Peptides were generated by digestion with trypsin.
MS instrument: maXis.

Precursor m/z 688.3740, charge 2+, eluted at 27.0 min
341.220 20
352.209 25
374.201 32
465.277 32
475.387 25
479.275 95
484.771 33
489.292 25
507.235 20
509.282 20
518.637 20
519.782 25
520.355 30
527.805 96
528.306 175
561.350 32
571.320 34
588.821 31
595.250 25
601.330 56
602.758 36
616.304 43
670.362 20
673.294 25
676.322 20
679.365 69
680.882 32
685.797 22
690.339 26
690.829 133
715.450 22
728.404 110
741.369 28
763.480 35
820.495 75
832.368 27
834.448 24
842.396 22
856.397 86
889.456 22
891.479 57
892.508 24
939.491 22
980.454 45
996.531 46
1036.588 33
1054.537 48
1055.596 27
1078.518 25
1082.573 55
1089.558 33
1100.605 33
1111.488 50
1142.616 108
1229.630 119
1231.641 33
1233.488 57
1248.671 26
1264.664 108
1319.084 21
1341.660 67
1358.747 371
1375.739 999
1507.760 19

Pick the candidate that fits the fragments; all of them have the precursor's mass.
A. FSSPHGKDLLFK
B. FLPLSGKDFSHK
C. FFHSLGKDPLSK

Select A (FSSPHGKDLLFK). Count of matched b and y ions: 10 for A, 1 for B and 2 for C.

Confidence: 99%
Peak annotations: [(479.275, "y8^2"), (520.355, "y4"), (527.805, "y9^2"), (571.320, "y10^2"), (679.365, "prec-18^2"), (741.369, "b7"), (763.480, "y6"), (820.495, "y7"), (856.397, "b8"), (1036.588, "y9-18"), (1082.573, "b10"), (1229.630, "b11"), (1375.739, "prec")]